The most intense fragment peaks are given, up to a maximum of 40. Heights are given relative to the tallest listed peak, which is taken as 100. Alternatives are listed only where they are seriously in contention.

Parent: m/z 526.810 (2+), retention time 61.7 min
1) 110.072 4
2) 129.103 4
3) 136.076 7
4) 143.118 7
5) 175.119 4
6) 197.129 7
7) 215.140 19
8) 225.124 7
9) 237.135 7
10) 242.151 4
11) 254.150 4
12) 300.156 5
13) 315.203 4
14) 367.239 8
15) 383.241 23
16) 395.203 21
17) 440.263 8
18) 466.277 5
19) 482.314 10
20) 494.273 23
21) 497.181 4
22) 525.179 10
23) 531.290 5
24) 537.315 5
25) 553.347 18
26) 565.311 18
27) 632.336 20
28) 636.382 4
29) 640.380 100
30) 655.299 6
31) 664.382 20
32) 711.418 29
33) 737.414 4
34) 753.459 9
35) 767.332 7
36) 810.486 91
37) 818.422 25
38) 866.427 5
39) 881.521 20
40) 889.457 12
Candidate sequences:
1) ELGISAVHVK [99%]
Intensity explained: 54%
Backbone bonds with an ion: 6 of 9
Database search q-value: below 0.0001
Taxon: Toxoplasma gondii
Observed mass: 1051.605 Da
Annotation:
1) 110.072 4 = immonium H
2) 129.103 4 = y(1)-H2O
3) 136.076 7 = unassigned
4) 143.118 7 = unassigned
5) 175.119 4 = unassigned
6) 197.129 7 = unassigned
7) 215.140 19 = a(2)
8) 225.124 7 = b(2)-H2O
9) 237.135 7 = int(VH)
10) 242.151 4 = unassigned
11) 254.150 4 = unassigned
12) 300.156 5 = b(3)
13) 315.203 4 = unassigned
14) 367.239 8 = unassigned
15) 383.241 23 = y(3)
16) 395.203 21 = int(SAVH)
17) 440.263 8 = unassigned
18) 466.277 5 = unassigned
19) 482.314 10 = y(4)
20) 494.273 23 = unassigned
21) 497.181 4 = unassigned
22) 525.179 10 = unassigned
23) 531.290 5 = unassigned
24) 537.315 5 = unassigned
25) 553.347 18 = y(5)
26) 565.311 18 = unassigned
27) 632.336 20 = unassigned
28) 636.382 4 = unassigned
29) 640.380 100 = y(6)
30) 655.299 6 = unassigned
31) 664.382 20 = unassigned
32) 711.418 29 = unassigned
33) 737.414 4 = unassigned
34) 753.459 9 = y(7)
35) 767.332 7 = unassigned
36) 810.486 91 = y(8)
37) 818.422 25 = unassigned
38) 866.427 5 = unassigned
39) 881.521 20 = unassigned
40) 889.457 12 = unassigned

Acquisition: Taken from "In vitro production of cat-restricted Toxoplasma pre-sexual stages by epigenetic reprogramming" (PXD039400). The study's record names Homo sapiens and Toxoplasma gondii RH. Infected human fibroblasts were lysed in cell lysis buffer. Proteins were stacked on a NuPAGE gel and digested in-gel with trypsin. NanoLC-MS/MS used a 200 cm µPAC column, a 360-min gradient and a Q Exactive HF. Experimental condition: strain: RH AP2XII-1 mAID / AP2XI-2 mAID; material: infected human foreskin fibroblast cells; genotype: AP2XII-1 and AP2XI-2 conditional double knockdown (auxin-inducible degron); treatment: indole-3-acetic acid (AP2 depletion); time: 48 h; medium: DMEM with 10% fetal bovine serum. Proteins were digested with trypsin. Measurements were performed with Q Exactive HF as the instrument.